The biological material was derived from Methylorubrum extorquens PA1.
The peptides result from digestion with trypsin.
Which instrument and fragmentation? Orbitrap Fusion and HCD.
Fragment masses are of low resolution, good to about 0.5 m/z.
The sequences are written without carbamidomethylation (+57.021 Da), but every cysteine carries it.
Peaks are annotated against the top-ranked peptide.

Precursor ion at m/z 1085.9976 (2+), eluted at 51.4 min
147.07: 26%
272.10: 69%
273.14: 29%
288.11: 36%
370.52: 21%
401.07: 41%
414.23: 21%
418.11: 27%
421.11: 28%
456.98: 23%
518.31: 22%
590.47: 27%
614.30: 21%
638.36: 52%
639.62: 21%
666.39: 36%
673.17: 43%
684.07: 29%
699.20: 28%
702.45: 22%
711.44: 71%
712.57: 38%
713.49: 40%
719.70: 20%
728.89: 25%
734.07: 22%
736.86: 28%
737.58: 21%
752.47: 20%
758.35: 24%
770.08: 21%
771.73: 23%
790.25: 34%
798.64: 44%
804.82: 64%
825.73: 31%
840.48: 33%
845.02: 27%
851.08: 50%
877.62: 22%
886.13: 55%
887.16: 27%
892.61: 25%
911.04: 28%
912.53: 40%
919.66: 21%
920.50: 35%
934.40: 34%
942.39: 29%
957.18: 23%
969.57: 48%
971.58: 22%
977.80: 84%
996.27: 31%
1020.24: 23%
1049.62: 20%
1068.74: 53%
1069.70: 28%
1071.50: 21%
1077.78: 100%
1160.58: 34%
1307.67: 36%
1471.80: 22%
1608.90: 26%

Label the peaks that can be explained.
- 147.07: y1 +K
- 418.11: y4 +LSA
- 638.36: y6 +YG
- 840.48: y8 +SD
- 1307.67: y12
- 804.82: y14^2 +HY
- 886.13: y15^2 +Y
- 942.39: y16^2 +I
- 288.11: b3 +SAE
- 401.07: b4 +I
- 666.39: b11^2

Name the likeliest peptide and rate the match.
1) SAEIYHYMQHASDYGLSAK (very high)

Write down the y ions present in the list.
y1, y4, y6, y8, y12, y14, y15 and y16.